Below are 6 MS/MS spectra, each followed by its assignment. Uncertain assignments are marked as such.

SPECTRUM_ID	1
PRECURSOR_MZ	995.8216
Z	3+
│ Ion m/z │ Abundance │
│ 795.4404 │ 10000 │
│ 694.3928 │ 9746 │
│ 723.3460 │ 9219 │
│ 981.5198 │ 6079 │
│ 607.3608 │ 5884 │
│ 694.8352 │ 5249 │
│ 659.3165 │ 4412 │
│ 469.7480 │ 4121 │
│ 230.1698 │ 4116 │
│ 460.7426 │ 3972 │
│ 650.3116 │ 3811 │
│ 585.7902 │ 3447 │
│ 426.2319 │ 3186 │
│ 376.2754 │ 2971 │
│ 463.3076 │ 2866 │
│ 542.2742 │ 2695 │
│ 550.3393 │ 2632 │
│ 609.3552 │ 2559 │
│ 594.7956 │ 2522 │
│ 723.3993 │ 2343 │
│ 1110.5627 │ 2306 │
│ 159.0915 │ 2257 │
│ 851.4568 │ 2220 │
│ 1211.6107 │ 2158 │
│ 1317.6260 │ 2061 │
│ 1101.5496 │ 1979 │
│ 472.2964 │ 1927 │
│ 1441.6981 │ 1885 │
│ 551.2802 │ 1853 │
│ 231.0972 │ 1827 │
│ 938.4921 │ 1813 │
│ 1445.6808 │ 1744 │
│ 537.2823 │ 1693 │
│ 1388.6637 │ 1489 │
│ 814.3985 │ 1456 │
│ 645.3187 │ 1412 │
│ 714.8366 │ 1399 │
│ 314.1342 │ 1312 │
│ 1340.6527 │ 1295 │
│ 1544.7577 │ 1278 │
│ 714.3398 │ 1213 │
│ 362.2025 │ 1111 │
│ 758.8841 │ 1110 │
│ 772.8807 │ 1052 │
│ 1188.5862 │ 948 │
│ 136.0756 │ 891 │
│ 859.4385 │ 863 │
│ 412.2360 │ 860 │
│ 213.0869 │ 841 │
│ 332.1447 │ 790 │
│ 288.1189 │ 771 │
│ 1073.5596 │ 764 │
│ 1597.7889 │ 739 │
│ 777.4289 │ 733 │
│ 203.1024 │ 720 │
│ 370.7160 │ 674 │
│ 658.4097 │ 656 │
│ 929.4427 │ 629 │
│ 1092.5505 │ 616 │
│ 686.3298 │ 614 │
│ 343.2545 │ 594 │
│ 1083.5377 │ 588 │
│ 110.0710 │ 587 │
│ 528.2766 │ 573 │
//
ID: [+229.1629]-IEHNQSYSEAGVTETEWTSGSSK[+229.1629], near certain
Modified residues: a TMT 6/10/11-plex tag on the N-terminus and a TMT 6/10/11-plex tag on K23
Molecular formula: C122[13C]8H199N31[15N]2O47
Error: +0.8 ppm
Neutral mass: 2984.443 Da
Residues whose order the peaks leave open: none
Ion assignments:
| m/z | ion |
|---|---|
| 110.0710 | imm. H |
| 136.0756 | imm. Y |
| 159.0915 | imm. W |
| 203.1024 | int(TE-CO) |
| 213.0869 | int(TE-H2O) |
| 230.1698 | whole tag |
| 231.0972 | int(TE) |
| 288.1189 | int(SEA) |
| 314.1342 | int(TET-H2O) |
| 332.1447 | int(TET) |
| 343.2545 | b1 |
| 362.2025 | b4++ |
| 376.2754 | y1 |
| 426.2319 | b5++ |
| 460.7426 | b6-H2O++ |
| 463.3076 | y2 |
| 469.7480 | b6++ |
| 472.2964 | b2 |
| 542.2742 | b7-H2O++ |
| 550.3393 | y3 |
| 551.2802 | b7++ |
| 585.7902 | b8-H2O++ |
| 594.7956 | b8++ |
| 607.3608 | y4 |
| 609.3552 | b3 |
| 650.3116 | b9-H2O++ |
| 659.3165 | b9++ |
| 694.3928 | y5 |
| 694.8352 | b10++ |
| 714.3398 | b11-H2O++ |
| 714.8366 | b11-NH3++ |
| 723.3460 | b11++ |
| 723.3993 | b4 |
| 772.8807 | b12++ |
| 777.4289 | y6-H2O |
| 795.4404 | y6 |
| 814.3985 | b13-H2O++ |
| 851.4568 | b5 |
| 929.4427 | b15-H2O++ |
| 938.4921 | b6 |
| 981.5198 | y7 |
| 1073.5596 | a7 |
| 1083.5377 | b7-H2O |
| 1092.5505 | y8-H2O |
| 1101.5496 | b7 |
| 1110.5627 | y8 |
| 1188.5862 | b8 |
| 1211.6107 | y9 |
| 1317.6260 | b9 |
| 1340.6527 | y10 |
| 1388.6637 | b10 |
| 1441.6981 | y11 |
| 1445.6808 | b11 |
| 1544.7577 | b12 |
| 1597.7889 | y13 |

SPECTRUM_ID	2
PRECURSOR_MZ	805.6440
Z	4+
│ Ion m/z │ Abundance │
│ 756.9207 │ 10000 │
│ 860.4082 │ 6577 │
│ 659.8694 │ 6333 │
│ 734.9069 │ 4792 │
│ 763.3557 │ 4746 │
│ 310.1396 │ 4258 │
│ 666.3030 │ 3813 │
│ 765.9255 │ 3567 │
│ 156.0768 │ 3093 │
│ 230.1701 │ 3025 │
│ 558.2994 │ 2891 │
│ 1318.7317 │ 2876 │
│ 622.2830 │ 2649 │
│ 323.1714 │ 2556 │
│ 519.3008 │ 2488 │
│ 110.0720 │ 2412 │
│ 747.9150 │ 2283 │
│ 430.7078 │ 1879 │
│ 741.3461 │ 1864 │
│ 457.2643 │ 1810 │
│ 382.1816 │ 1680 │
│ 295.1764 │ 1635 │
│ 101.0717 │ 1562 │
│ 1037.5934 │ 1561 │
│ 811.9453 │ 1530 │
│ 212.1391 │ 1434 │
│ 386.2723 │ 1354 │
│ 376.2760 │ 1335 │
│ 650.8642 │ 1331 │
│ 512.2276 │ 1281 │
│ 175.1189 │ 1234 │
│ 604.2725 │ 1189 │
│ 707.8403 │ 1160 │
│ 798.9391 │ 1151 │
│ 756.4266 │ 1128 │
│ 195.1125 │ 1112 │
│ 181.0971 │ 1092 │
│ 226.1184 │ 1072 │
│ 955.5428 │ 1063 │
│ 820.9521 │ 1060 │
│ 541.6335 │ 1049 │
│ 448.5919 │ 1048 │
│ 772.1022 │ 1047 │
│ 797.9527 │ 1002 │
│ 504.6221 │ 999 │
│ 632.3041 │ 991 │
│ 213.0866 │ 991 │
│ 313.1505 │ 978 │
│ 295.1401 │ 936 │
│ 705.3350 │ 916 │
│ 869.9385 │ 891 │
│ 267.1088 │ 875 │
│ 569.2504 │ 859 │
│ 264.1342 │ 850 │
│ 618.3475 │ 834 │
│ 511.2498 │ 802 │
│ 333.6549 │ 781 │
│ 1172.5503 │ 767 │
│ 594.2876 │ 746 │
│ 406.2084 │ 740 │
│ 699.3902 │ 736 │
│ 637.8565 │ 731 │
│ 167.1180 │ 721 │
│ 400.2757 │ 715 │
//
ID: [+229.1629]-RPTTPGPTPTT[+79.9663]PPQPPDPSQPPPGPMQH, very likely; or [+229.1629]-RPTTPGPTPT[+79.9663]TPPQPPDPSQPPPGPMQH, long shot
Modified residues: a TMT 6/10/11-plex tag on the N-terminus and phosphorylation on T11
Molecular formula: C136[13C]4H217N37[15N]O45PS
Error: +1.4 ppm
Neutral mass: 3218.547 Da
Residues whose order the peaks leave open: P2-T8, P9-T10, T11-Q14, P15-D17, P18-Q20, P25-Q27
Ion assignments, taking the likeliest candidate:
| m/z | ion |
|---|---|
| 101.0717 | imm. Q |
| 110.0720 | imm. H |
| 156.0768 | y1 |
| 167.1180 | int(PP-CO) |
| 195.1125 | int(PP) |
| 213.0866 | int(PD) |
| 226.1184 | int(PQ) |
| 230.1701 | whole tag |
| 267.1088 | y2-NH3 |
| 295.1401 | int(PSQ-H2O) |
| 310.1396 | int(PPD) |
| 313.1505 | int(PSQ) |
| 323.1714 | int(PPQ) |
| 333.6549 | y6++ |
| 382.1816 | y7++ |
| 386.2723 | b1 |
| 430.7078 | y8++ |
| 512.2276 | y4 |
| 519.3008 | b8++ |
| 569.2504 | y5 |
| 618.3475 | b10++ |
| 622.2830 | int(PPDPSQ) |
| 632.3041 | int(PPQPPD) |
| 659.8694 | b11-H3PO4++ |
| 666.3030 | y6 |
| 741.3461 | y14++ |
| 756.9207 | b13-H3PO4++ |
| 763.3557 | y7 |
| 820.9521 | b14-H3PO4++ |
| 860.4082 | y8 |
| 869.9385 | b14++ |
| 1037.5934 | b8 |
| 1172.5503 | y11 |
| 1318.7317 | b11-H3PO4 |

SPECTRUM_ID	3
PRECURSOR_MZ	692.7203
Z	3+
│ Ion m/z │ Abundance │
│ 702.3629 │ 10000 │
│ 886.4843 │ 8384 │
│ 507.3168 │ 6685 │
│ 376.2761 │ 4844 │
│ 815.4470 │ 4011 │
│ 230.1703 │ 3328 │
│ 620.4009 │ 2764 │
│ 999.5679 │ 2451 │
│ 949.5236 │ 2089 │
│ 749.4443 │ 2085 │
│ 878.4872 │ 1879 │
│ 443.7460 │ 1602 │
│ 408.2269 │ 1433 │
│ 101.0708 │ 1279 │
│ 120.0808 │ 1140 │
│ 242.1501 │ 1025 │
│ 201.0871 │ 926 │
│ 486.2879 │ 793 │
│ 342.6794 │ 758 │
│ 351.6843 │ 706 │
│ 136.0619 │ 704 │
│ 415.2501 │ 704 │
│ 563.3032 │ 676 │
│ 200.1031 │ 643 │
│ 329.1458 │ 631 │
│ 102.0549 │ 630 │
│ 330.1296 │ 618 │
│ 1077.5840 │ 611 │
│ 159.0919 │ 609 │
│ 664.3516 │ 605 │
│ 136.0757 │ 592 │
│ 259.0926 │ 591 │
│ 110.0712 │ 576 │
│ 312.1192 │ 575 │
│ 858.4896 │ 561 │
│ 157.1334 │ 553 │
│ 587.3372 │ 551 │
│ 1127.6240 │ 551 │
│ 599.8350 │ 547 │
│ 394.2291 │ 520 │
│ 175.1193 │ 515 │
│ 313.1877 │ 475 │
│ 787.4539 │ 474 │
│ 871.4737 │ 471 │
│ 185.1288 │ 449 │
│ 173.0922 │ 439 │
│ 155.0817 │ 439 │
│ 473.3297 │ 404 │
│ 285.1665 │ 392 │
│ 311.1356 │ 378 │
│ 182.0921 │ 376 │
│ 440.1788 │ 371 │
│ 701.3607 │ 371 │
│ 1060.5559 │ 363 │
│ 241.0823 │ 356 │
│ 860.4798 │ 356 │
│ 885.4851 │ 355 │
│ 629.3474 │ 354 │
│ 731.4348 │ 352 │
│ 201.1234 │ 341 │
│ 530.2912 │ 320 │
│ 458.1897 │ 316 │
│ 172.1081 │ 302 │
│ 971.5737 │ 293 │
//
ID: [+229.1629]-GQATDIAIQAEEIMK[+229.1629], near certain
Modified residues: a TMT 6/10/11-plex tag on the N-terminus and a TMT 6/10/11-plex tag on K15
Molecular formula: C84[13C]8H156N20[15N]2O29S
Error: +2.5 ppm
Neutral mass: 2075.139 Da
Residues whose order the peaks leave open: G1-Q2
Ion assignments:
| m/z | ion |
|---|---|
| 101.0708 | imm. Q |
| 102.0549 | imm. E |
| 155.0817 | int(AT-H2O) |
| 157.1334 | int(IA-CO) |
| 172.1081 | int(QA-CO) |
| 173.0922 | int(AT) |
| 185.1288 | int(IA) |
| 200.1031 | int(QA) |
| 201.0871 | int(AE) |
| 230.1703 | whole tag |
| 241.0823 | int(EE-H2O) |
| 242.1501 | int(IQ) |
| 259.0926 | int(EE) |
| 311.1356 | int(QAE-H2O) |
| 312.1192 | int(AEE-H2O) |
| 313.1877 | int(AIQ) |
| 329.1458 | int(QAE) |
| 330.1296 | int(AEE) |
| 376.2761 | y1 |
| 415.2501 | b2 |
| 458.1897 | int(QAEE) |
| 486.2879 | b3 |
| 507.3168 | y2 |
| 530.2912 | y7-H2O++ |
| 587.3372 | b4 |
| 620.4009 | y3 |
| 702.3629 | b5 |
| 731.4348 | y4-H2O |
| 749.4443 | y4 |
| 787.4539 | a6 |
| 815.4470 | b6 |
| 858.4896 | a7 |
| 860.4798 | y5-H2O |
| 878.4872 | y5 |
| 886.4843 | b7 |
| 949.5236 | y6 |
| 971.5737 | a8 |
| 999.5679 | b8 |
| 1060.5559 | y7-NH3 |
| 1077.5840 | y7 |
| 1127.6240 | b9 |

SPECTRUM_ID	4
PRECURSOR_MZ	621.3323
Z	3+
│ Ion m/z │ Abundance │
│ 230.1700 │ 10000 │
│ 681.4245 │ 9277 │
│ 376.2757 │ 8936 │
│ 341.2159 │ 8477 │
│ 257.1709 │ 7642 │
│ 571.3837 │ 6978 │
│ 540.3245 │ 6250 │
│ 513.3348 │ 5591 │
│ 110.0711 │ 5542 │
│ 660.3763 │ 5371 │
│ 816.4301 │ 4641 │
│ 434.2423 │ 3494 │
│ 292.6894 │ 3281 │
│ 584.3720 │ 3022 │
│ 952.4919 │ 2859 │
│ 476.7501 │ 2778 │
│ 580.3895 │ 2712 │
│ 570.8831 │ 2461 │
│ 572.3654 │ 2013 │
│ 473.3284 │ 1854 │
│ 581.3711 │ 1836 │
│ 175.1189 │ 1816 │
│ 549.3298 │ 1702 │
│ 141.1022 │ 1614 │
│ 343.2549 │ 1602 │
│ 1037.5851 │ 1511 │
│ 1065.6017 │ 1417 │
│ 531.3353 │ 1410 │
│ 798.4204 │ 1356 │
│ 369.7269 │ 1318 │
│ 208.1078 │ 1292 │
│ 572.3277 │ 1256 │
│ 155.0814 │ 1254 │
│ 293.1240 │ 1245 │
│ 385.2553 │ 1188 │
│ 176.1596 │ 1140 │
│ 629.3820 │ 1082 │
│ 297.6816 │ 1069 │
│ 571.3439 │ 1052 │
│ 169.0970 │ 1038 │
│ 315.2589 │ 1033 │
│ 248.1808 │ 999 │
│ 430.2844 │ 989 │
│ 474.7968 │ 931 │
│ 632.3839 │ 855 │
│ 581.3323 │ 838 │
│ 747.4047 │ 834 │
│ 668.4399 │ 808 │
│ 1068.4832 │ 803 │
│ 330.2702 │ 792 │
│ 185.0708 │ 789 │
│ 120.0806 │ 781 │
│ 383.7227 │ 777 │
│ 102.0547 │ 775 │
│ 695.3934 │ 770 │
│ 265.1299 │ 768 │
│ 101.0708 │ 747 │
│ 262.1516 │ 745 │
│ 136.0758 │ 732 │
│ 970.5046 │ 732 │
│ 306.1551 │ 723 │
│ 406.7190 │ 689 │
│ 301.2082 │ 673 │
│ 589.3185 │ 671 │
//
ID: [+229.1629]-ISTESS[+79.9663]PGLPAHK[+229.1629], very likely
Modified residues: a TMT 6/10/11-plex tag on the N-terminus, phosphorylation on S6 and a TMT 6/10/11-plex tag on K13
Molecular formula: C73[13C]8H135N18[15N]2O27P
Error: -0.1 ppm
Neutral mass: 1860.975 Da
Residues whose order the peaks leave open: P7-G8
Ion assignments:
| m/z | ion |
|---|---|
| 102.0547 | imm. E |
| 110.0711 | imm. H |
| 141.1022 | int(PA-CO) |
| 155.0814 | int(PG) |
| 169.0970 | int(PA) |
| 230.1700 | whole tag |
| 257.1709 | y2++ |
| 292.6894 | y3++ |
| 306.1551 | int(PAH) |
| 315.2589 | a1 |
| 341.2159 | y4++ |
| 343.2549 | b1 |
| 376.2757 | y1 |
| 430.2844 | b2 |
| 474.7968 | y7++ |
| 513.3348 | y2 |
| 531.3353 | b3 |
| 584.3720 | y3 |
| 632.3839 | a4 |
| 660.3763 | b4 |
| 681.4245 | y4 |
| 747.4047 | b5 |
| 816.4301 | b6-H3PO4 |
| 970.5046 | b8-H3PO4 |
| 1068.4832 | b8 |

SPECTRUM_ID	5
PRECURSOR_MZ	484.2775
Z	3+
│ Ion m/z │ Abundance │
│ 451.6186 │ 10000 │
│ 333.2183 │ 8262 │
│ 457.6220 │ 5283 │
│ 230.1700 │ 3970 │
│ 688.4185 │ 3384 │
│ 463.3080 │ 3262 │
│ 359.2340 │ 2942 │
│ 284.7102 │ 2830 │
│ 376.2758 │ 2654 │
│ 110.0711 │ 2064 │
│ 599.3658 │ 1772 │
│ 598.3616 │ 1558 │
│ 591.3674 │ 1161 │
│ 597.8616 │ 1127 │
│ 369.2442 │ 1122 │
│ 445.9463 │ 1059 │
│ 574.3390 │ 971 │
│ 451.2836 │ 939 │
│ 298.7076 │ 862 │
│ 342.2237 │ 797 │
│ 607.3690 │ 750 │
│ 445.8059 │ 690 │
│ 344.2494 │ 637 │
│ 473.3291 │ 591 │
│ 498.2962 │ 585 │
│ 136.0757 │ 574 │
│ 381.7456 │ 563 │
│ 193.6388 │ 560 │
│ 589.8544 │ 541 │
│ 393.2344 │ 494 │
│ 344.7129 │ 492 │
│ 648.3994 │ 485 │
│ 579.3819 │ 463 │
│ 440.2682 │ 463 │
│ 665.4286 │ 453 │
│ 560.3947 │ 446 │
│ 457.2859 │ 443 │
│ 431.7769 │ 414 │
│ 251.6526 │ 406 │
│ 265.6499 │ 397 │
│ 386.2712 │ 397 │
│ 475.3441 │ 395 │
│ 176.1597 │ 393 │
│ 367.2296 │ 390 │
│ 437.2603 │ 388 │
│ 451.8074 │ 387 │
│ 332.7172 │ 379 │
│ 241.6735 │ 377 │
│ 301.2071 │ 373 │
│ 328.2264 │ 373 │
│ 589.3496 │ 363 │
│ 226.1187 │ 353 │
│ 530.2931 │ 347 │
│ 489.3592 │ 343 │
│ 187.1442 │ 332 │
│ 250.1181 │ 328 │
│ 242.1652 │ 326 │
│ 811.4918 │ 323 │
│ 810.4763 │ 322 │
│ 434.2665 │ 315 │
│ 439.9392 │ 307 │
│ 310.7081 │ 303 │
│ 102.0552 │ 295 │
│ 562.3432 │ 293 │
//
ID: [+229.1629]-RPLS[+79.9663]PQSK[+229.1629], near certain
Modified residues: a TMT 6/10/11-plex tag on the N-terminus, phosphorylation on S4 and a TMT 6/10/11-plex tag on K8
Molecular formula: C55[13C]8H110N15[15N]2O19P
Error: -0.3 ppm
Neutral mass: 1449.811 Da
Residues whose order the peaks leave open: none
Ion assignments:
| m/z | ion |
|---|---|
| 193.6388 | b1++ |
| 226.1187 | int(PQ) |
| 230.1700 | whole tag |
| 242.1652 | b2++ |
| 298.7076 | b3++ |
| 333.2183 | b4-H3PO4++ |
| 344.7129 | y4++ |
| 376.2758 | y1 |
| 381.7456 | b5-H3PO4++ |
| 386.2712 | b1 |
| 451.6186 | p-H3PO4+++ |
| 463.3080 | y2 |
| 574.3390 | y3-NH3 |
| 579.3819 | b3-NH3 |
| 591.3674 | y3 |
| 665.4286 | b4-H3PO4 |
| 688.4185 | y4 |

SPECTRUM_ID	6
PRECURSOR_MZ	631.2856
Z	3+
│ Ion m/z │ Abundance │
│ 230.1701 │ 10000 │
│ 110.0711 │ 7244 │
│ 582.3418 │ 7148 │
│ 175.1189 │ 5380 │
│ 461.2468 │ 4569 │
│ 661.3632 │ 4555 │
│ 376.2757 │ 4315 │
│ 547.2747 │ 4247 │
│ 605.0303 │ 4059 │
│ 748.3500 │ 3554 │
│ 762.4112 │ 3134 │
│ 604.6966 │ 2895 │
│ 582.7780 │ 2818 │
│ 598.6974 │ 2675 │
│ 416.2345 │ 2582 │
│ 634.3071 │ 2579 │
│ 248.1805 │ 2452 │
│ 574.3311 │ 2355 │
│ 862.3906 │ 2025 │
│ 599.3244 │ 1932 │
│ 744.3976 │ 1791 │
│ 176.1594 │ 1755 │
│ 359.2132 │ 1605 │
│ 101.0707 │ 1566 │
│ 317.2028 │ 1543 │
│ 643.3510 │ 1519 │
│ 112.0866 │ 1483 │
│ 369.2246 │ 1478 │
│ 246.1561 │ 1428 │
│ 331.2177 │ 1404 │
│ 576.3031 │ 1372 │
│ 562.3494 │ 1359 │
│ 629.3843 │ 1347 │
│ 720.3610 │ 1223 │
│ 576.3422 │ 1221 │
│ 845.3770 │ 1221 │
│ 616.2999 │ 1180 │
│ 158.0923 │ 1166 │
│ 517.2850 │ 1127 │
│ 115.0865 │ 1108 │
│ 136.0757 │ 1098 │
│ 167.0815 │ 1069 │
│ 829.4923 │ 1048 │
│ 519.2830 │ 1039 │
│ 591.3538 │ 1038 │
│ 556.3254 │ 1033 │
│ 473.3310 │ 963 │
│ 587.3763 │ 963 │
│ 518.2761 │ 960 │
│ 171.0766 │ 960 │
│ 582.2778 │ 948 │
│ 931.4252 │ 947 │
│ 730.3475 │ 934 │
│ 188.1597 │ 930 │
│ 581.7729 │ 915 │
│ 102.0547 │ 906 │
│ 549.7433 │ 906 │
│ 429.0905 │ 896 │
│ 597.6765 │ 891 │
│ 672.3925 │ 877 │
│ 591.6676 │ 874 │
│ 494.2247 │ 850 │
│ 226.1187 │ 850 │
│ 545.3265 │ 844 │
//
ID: [+229.1629]-EGMSNNS[+79.9663]TTSISQAR, toss-up; or [+229.1629]-EGMSNNST[+79.9663]TSISQAR, toss-up; or [+229.1629]-EGMSNNSTT[+79.9663]SISQAR, long shot
Neutral mass: 1890.835 Da
Ion assignments, taking the likeliest candidate:
| m/z | ion |
|---|---|
| 101.0707 | imm. Q |
| 102.0547 | imm. E |
| 112.0866 | imm. R-NH3 |
| 158.0923 | y1-NH3 |
| 175.1189 | y1 |
| 230.1701 | whole tag |
| 246.1561 | y2 |
| 331.2177 | a1 |
| 359.2132 | b1 |
| 416.2345 | b2 |
| 461.2468 | y4 |
| 519.2830 | a3 |
| 547.2747 | b3 |
| 556.3254 | y5-H2O |
| 574.3311 | y5 |
| 616.2999 | b4-H2O |
| 634.3071 | b4 |
| 643.3510 | y6-H2O |
| 661.3632 | y6 |
| 744.3976 | y7-H2O |
| 748.3500 | b5 |
| 762.4112 | y7 |
| 862.3906 | b6 |

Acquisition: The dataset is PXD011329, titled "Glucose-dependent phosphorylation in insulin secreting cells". The sample material stems from Rattus norvegicus. Enzymatic digestion was performed using trypsin. The experiment used LTQ Orbitrap Elite as its mass spectrometer.